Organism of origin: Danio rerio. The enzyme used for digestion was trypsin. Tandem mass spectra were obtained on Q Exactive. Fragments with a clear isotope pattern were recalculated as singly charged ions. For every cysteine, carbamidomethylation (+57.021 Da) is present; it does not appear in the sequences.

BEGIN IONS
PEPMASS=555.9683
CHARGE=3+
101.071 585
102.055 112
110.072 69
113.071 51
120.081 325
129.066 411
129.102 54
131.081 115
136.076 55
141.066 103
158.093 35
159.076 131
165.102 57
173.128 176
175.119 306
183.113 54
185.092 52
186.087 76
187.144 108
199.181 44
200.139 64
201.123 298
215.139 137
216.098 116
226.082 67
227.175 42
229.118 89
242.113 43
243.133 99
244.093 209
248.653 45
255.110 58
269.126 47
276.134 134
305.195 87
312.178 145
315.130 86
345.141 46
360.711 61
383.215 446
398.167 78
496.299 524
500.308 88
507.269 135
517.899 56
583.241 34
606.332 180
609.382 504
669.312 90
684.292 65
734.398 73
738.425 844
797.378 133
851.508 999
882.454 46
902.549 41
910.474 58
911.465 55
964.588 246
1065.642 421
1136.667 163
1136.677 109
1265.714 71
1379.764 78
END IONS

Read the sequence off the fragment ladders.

Precursor: m/z 555.9683; charge: 3+; neutral mass: 1664.883 Da.

Starting from water plus a proton (19.018), the y series reads from the C-terminus:
y1 175.119: +156.101 = R
y2 312.178: +137.059 = H
y3 383.215: +71.037 = A
y4 496.299: +113.084 = L/I
y5 609.382: +113.083 = L/I
y6 738.425: +129.043 = E
y7 851.508: +113.083 = L/I
y8 964.588: +113.080 = L/I
y9 1065.642: +101.054 = T
y10 1136.677: +71.035 = A
y11 1265.714: +129.037 = E
y12 1379.764: +114.050 = N
How far from the last y ion to MH+? 286.13 = unidentified residues

With a proton (1.007) as the starting point, the b ladder from the N-terminus reads:
b(n) 129.066: +128.059 = a gap (could be Q, or A + G, in either order)
b(n) 186.087: +57.021 = G

Given the precursor mass, the b ion at 186.087 and the y ion at 1379.764 break bonds that are 101.05 apart: T

Together the steps give [128.059 Da]GTNEATLLELLAHR, with each open stretch written as its mass. Mass does not tell L from I, so L stands for either.

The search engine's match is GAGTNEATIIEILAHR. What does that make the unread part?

GA accounts for the 128.059 gap (calc. 128.059).
Whole peptide: calculated 1664.885 Da, measured 1664.883.

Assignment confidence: 99%
Peak labels:
m/z 175.119: y1
m/z 312.178: y2
m/z 383.215: y3
m/z 496.299: y4
m/z 248.653: y4(2+)
m/z 609.382: y5
m/z 305.195: y5(2+)
m/z 738.425: y6
m/z 851.508: y7
m/z 964.588: y8
m/z 1065.642: y9
m/z 1136.677: y10
m/z 1265.714: y11
m/z 1379.764: y12
m/z 129.066: b2
m/z 186.087: b3
m/z 360.711: y6-H2O(2+)
m/z 269.126: b4-H2O
m/z 583.241: b7-H2O
m/z 684.292: b8-H2O
m/z 797.378: b9-H2O
m/z 101.071: a2
m/z 158.093: a3
m/z 131.081: internal GT-CO
m/z 141.066: internal GT-H2O
m/z 159.076: internal GT
m/z 187.144: internal TI-CO
m/z 199.181: internal II-CO
m/z 215.139: internal TI
m/z 216.098: internal TN
m/z 226.082: internal NE-H2O
m/z 227.175: internal II
m/z 243.133: internal IE
m/z 244.093: internal NE
m/z 315.130: internal NEA
m/z 345.141: internal TNE
m/z 102.055: imm E
m/z 110.072: imm H